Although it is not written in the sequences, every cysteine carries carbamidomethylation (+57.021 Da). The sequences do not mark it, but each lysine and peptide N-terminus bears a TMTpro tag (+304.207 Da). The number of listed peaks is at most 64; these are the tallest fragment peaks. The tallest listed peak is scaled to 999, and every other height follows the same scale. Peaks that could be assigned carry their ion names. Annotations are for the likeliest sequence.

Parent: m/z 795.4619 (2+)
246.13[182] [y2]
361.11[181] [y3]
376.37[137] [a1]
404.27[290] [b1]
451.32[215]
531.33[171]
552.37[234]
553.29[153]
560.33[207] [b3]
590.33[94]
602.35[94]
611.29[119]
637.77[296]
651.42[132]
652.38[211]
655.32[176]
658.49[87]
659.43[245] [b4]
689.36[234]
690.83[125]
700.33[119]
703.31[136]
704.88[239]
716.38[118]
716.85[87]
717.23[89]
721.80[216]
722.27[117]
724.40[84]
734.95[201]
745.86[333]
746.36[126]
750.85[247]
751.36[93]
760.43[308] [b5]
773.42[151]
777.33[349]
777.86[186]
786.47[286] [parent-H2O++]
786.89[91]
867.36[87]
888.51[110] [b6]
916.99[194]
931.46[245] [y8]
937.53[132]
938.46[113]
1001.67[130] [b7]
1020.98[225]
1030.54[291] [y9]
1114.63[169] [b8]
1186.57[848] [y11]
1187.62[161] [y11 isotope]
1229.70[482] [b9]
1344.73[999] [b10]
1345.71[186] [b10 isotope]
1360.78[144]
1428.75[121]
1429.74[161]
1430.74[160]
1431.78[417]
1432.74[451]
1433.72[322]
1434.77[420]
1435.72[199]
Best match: VGVVTQLLDDAR, 99%
Modifications: only the fixed ones; Monoisotopic mass: 1588.9109 Da; Mass error: -1.0 ppm; Bond coverage: 9 of 11; Organism: Streptomyces formicae; Residues whose order the peaks leave open: G2-V3, A11-R12

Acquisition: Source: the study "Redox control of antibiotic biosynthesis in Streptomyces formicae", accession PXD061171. Organism: Streptomyces formicae. For digestion, trypsin was used. Peptides were fragmented with CID and the spectra were recorded on Orbitrap Eclipse. Fragments were measured at unit resolution, so match them within 0.5 m/z.